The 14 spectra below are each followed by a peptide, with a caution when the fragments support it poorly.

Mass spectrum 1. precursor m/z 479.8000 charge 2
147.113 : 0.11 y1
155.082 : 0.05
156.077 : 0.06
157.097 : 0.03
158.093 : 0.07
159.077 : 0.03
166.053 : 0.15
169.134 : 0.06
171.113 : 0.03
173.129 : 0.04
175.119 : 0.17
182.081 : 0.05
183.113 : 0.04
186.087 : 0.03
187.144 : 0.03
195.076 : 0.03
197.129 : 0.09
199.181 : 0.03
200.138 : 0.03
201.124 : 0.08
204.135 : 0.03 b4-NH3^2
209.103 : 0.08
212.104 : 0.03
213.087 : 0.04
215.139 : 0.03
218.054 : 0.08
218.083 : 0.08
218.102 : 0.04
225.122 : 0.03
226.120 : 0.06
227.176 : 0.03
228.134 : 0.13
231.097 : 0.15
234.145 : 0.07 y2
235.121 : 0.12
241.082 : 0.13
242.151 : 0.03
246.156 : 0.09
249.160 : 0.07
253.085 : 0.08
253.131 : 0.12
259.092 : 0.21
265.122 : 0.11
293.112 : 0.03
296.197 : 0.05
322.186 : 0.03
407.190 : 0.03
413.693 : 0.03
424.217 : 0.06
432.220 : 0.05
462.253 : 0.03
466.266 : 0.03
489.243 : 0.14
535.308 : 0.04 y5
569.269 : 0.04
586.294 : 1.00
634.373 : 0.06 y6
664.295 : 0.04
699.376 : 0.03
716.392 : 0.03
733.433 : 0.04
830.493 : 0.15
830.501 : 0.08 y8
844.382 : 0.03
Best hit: KPVVSTISK (probable)
Bonds covered: 5 of 8
Observed mass: 957.585 Da
Residues whose order the peaks leave open: P2-V3, S5-I7

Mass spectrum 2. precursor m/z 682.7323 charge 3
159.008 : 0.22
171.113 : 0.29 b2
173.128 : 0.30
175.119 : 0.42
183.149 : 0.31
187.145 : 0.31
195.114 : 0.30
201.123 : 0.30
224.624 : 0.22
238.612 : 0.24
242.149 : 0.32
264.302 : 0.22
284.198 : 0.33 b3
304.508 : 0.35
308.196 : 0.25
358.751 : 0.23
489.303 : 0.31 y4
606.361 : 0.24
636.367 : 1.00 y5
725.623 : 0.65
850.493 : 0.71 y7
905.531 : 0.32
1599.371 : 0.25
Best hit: LGLLTEQLQSLTLFLQTK (probable)
Bonds covered: 5 of 17
Observed mass: 2045.175 Da
Residues whose order the peaks leave open: L1-G2, L4-L11, T12-L13, L15-K18

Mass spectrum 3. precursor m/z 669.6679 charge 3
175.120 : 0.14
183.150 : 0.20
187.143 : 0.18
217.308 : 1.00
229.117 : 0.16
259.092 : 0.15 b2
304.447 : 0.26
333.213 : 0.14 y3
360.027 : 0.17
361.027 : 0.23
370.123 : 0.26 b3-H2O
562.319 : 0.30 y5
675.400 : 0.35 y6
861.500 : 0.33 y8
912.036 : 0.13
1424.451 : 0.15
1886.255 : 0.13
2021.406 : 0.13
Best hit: EEEEFNTGPLSVLTQSVK (probable)
Bonds covered: 5 of 17
Observed mass: 2005.982 Da
Residues whose order the peaks leave open: E3-L10, S11-V12, T14-Q15, S16-K18

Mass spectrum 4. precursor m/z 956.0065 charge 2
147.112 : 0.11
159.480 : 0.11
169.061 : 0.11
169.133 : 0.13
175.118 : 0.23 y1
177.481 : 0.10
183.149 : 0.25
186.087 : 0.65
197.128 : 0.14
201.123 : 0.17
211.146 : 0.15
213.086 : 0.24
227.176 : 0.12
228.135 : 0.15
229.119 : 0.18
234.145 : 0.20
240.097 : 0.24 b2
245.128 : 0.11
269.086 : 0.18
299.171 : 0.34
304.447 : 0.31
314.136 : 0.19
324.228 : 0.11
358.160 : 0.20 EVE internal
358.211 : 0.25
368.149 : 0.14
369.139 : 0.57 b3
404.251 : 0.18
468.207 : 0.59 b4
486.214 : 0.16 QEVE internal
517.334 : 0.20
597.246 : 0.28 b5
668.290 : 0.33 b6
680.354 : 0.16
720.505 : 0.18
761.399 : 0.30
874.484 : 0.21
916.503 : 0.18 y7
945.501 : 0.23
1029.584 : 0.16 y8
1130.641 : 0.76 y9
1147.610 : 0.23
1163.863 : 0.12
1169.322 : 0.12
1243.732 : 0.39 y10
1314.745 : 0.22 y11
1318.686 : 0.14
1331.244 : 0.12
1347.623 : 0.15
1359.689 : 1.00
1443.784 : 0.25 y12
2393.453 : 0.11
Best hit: [Gln->pyro-Glu]-QQEVEAITLELEELKR (secure)
Bonds covered: 9 of 15
Observed mass: 1909.998 Da
Residues whose order the peaks leave open: Q1-Q2, E10-K15

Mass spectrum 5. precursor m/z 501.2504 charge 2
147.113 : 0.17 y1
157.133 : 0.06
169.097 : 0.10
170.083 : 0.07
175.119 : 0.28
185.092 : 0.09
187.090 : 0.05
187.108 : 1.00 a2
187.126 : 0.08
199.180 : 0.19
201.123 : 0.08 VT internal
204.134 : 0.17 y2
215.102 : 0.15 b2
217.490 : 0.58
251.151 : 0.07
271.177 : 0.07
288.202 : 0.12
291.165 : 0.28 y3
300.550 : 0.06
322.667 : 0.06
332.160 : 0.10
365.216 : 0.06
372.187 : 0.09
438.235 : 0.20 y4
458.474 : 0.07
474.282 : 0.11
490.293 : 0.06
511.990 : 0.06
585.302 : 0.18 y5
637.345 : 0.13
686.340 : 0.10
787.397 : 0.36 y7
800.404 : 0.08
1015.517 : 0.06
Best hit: DVTTFFSGK (secure)
Bonds covered: 6 of 8
Observed mass: 1000.486 Da
Residues whose order the peaks leave open: D1-V2

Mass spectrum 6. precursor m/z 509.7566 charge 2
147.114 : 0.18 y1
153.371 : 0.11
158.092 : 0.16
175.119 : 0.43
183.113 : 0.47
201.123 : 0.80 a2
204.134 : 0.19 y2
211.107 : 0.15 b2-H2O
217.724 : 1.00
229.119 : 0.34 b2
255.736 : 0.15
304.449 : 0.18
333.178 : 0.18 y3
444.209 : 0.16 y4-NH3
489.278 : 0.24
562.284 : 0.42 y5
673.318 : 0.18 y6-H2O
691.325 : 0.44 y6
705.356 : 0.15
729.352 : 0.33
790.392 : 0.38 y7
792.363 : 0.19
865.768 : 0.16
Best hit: EVVETQEGK (secure)
Bonds covered: 6 of 8
Observed mass: 1017.499 Da
Residues whose order the peaks leave open: E1-V2, T5-Q6

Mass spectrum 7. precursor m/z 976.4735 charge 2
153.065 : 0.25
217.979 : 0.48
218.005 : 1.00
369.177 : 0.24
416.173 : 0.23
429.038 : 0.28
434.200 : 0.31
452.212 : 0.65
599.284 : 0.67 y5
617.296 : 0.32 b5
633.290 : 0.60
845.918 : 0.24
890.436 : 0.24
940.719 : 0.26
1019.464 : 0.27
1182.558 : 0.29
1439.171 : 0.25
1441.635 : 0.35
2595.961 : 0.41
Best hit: RAIEM[Oxidation]AQHGQSKAM[Oxidation]FSK (uncertain)
Observed mass: 1950.932 Da

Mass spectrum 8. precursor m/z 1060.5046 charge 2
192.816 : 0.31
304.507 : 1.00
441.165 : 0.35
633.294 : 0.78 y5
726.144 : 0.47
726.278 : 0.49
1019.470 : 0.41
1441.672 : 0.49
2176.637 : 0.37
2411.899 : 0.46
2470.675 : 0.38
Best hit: RTGSSQQLNC[+71.0371]PFPNC[+71.0371]TPK (uncertain)
Observed mass: 2118.995 Da

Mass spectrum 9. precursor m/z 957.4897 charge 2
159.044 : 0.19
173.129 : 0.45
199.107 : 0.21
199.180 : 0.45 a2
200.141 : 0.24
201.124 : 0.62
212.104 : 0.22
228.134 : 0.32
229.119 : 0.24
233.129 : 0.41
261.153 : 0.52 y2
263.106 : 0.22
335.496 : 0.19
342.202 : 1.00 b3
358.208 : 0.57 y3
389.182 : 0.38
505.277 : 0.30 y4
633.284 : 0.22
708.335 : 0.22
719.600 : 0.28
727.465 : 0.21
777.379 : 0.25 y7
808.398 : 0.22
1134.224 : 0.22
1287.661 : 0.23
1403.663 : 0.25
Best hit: ILDLSSTFLM[Oxidation]GTNFPNK (probable)
Bonds covered: 5 of 16
Observed mass: 1912.965 Da
Residues whose order the peaks leave open: I1-D3, L4-M10, G11-N13, N16-K17

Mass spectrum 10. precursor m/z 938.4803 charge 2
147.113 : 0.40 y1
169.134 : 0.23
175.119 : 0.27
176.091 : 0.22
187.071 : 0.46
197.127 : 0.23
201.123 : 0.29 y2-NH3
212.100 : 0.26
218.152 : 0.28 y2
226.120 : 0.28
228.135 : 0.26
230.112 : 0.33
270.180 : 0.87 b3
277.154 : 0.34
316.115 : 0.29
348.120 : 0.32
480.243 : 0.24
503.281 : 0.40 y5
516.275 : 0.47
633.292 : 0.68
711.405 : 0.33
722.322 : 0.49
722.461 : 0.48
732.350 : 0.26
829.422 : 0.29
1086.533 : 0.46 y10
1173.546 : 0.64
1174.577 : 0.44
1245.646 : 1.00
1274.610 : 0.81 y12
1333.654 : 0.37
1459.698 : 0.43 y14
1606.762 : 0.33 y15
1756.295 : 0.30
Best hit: GVIFGQTSSTFTFADVAK (probable)
Bonds covered: 7 of 17
Observed mass: 1874.946 Da
Residues whose order the peaks leave open: G1-I3, G5-Q6, T7-S8, S9-F13, A14-V16

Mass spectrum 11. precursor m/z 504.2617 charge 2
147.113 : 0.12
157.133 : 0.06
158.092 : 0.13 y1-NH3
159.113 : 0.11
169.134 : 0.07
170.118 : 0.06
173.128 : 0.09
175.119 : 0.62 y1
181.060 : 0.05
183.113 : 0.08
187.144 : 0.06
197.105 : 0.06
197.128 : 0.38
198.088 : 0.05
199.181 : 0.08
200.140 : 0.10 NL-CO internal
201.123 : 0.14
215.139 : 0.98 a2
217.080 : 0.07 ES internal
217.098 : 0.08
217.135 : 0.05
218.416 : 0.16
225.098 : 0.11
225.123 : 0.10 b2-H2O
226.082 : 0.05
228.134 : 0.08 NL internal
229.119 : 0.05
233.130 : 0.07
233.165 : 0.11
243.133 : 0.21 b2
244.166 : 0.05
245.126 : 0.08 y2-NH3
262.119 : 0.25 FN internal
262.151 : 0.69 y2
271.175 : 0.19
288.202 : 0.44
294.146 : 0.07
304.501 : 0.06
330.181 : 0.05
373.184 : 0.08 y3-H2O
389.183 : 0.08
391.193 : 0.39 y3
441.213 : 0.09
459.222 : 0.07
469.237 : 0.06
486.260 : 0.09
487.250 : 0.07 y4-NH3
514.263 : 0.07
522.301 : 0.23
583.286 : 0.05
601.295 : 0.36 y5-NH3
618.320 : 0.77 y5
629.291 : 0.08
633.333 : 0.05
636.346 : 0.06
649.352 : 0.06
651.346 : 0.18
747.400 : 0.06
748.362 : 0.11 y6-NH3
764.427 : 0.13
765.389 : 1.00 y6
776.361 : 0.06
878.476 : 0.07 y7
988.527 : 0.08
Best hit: ELFNLESR (secure)
Bonds covered: 6 of 7
Observed mass: 1006.509 Da
Residues whose order the peaks leave open: N4-L5

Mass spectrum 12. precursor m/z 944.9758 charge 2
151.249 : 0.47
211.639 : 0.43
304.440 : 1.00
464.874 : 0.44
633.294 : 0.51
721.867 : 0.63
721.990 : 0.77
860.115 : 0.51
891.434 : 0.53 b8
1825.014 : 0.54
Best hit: GDVKESKM[Oxidation]QITPETPGR (uncertain)
Observed mass: 1887.937 Da

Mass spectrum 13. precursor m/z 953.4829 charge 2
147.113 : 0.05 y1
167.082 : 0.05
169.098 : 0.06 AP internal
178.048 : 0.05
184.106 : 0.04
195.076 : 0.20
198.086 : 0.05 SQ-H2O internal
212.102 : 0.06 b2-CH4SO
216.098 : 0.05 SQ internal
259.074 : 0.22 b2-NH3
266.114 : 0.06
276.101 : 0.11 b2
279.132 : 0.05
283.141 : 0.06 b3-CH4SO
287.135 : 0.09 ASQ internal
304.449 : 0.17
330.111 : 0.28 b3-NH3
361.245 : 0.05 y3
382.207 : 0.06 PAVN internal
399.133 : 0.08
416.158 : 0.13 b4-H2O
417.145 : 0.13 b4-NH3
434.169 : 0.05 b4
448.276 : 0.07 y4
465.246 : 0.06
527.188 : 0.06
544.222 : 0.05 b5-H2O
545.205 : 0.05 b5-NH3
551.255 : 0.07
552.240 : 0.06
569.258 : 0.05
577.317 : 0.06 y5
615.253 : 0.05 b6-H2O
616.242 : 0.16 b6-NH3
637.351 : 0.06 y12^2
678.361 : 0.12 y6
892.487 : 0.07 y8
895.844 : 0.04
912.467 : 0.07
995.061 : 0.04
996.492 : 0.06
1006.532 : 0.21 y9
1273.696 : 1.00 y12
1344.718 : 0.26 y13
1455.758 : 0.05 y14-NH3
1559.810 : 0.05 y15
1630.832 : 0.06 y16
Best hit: QM[Oxidation]ASQAPAVNTLTESTLK (secure)
Bonds covered: 12 of 17
Observed mass: 1904.951 Da
Residues whose order the peaks leave open: Q1-M2, P7-V9, T11-L12, T16-L17

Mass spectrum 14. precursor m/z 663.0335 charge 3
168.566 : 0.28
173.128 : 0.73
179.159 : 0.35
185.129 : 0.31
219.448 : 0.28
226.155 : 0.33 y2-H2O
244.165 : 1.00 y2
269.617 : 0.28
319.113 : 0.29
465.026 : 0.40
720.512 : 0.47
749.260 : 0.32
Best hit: AVVVSPKEENKAAEPPPPK (uncertain)
Observed mass: 1986.079 Da

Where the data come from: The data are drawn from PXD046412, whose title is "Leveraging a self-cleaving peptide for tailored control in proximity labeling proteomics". Sample organism: Homo sapiens. The study tests a T2A self-cleaving peptide and a non-cleavable mutant as matched controls for TurboID proximity labeling, so that the protein of interest is present in both experimental and control setups. It is applied to find interactors of the glucocorticoid receptor and the SARS-CoV-2 nucleocapsid and NSP7 proteins in doxycycline-inducible human cells. Protease for the digest: trypsin. Note that the instrument was Q Exactive HF. The software merged each recognised isotope cluster into one peak at charge 1.